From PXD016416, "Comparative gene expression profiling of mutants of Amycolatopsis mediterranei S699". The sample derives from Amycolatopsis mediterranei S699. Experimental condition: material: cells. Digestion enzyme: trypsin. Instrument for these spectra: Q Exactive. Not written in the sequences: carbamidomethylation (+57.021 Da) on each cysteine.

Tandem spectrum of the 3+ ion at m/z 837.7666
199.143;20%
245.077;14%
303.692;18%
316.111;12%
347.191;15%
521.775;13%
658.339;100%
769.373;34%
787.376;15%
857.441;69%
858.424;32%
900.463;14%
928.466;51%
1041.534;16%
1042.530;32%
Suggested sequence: VVSDDSALLAAIDEALAAQPDVAEK
Probability correct: 0.90
Next best: none close
Modified residues: none; Chemical formula: C108H179N27O41; Monoisotopic mass: 2510.2752 Da; Precursor error: +1.1 ppm; Intensity explained: 83%; Cleavages seen: 8 of 24; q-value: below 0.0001; Species: Amycolatopsis mediterranei; Residues whose order the peaks leave open: S3-L8, I12-L16, A18-Q19, P20-V22, A23-K25
Peak assignments: b2 (199.143), internal DE (245.077), internal DEA (316.111), y3 (347.191), y6 (658.339), b8-H2O (769.373), b8 (787.376), y8 (857.441), b9 (900.463), y9 (928.466), b11 (1042.530)